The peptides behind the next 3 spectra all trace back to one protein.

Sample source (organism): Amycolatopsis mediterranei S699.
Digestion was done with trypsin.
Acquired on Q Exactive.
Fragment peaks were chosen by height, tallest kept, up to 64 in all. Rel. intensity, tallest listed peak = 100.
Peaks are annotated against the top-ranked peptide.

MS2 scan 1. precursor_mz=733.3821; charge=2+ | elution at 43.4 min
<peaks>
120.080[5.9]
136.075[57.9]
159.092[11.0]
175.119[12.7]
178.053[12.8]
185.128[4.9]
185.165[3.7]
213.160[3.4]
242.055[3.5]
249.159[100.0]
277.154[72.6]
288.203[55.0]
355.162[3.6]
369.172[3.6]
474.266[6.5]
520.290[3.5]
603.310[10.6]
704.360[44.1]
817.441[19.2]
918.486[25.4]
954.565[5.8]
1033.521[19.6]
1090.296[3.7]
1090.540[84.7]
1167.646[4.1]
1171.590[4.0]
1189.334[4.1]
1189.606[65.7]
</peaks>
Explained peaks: 175.119 -> y1 +R, 288.203 -> y2 +I, 474.266 -> y4 +AD, 603.310 -> y5 +E, 704.360 -> y6 +T, 817.441 -> y7 +I, 918.486 -> y8 +T, 1033.521 -> y9 +D, 1090.540 -> y10 +G, 1189.606 -> y11 +V, 277.154 -> b2 +YL, 1171.590 -> y11-18, 249.159 -> a2, 185.165 -> internal LV-28, 213.160 -> internal LV, 136.075 -> Imm-Y
Top candidate: YLVGDTITEADIR
P(correct): 99%

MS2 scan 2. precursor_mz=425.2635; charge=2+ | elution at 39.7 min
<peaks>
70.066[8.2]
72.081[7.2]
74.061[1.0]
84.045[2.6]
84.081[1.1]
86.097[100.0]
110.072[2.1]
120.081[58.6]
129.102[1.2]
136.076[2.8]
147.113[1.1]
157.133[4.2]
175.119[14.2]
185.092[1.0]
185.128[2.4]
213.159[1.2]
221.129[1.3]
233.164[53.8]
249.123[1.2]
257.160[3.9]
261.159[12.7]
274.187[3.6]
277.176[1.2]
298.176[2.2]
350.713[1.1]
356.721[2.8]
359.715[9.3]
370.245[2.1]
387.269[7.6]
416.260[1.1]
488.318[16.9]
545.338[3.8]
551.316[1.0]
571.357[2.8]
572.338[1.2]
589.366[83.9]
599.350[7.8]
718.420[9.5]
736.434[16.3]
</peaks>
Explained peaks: 175.119 -> y1 +R, 274.187 -> y2 +V, 387.269 -> y3 +L, 488.318 -> y4 +T, 589.366 -> y5 +T, 736.434 -> y6 +F, 261.159 -> b2 +LF, 257.160 -> y2-17, 370.245 -> y3-17, 571.357 -> y5-18, 572.338 -> y5-17, 718.420 -> y6-18, 359.715 -> y6-18(2+), 233.164 -> a2, 416.260 -> precursor-18(2+), 213.159 -> internal LV, 221.129 -> internal FT-28, 249.123 -> internal FT, 72.081 -> Imm-V, 74.061 -> Imm-T, 86.097 -> Imm-L/I, 120.081 -> Imm-F
Top candidate: LFTTLVR
P(correct): 99%

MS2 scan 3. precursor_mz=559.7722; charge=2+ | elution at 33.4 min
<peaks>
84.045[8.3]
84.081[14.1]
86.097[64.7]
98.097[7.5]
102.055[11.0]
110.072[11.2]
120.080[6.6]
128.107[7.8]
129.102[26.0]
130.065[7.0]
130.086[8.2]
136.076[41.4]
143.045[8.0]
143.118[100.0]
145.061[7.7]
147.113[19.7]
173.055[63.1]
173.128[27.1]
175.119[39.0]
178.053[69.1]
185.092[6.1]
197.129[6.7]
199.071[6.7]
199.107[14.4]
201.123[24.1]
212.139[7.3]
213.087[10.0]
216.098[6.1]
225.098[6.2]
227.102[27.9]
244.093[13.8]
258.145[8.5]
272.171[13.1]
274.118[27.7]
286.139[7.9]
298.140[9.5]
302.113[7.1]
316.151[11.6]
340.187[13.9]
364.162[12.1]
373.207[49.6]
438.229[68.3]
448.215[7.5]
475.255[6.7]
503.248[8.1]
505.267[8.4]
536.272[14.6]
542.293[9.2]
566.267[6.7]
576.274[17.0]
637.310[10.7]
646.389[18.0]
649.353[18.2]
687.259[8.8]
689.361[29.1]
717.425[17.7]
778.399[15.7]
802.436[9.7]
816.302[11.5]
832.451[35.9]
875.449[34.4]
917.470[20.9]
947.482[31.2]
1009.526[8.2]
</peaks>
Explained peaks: 147.113 -> y1 +K, 373.207 -> y3 +PE, 536.272 -> y4 +Y, 649.353 -> y5 +L, 778.399 -> y6 +E, 875.449 -> y7 +P, 438.229 -> y7(2+), 173.055 -> b2 +DG, 244.093 -> b3 +A, 129.102 -> y1-18, 130.086 -> y1-17, 258.145 -> y2-18, 145.061 -> a2, 216.098 -> a3, 298.140 -> internal APE, 340.187 -> internal PEL, 503.248 -> internal PELY, 84.045 -> Imm-E-18, 84.081 -> Imm-K-17, 86.097 -> Imm-L/I, 102.055 -> Imm-E, 136.076 -> Imm-Y
Top candidate: DGAPELYPEK
P(correct): 99%
Looks chimeric with: VTDILQESGR [z=2] - 175.119 -> y1, 201.123 -> b2, 316.151 -> b3, 448.215 -> y4, 576.274 -> y5, 689.361 -> y6, 802.436 -> y7, 917.470 -> y8

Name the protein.
Glutathione S-transferase (RAM_22090, A0A9R0U9Q5).

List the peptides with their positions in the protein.
DGAPELYPEK (142-151), YLVGDTITEADIR (206-218), LFTTLVR (219-225).

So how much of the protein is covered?
Coverage: 30 of 327 residues, 9%.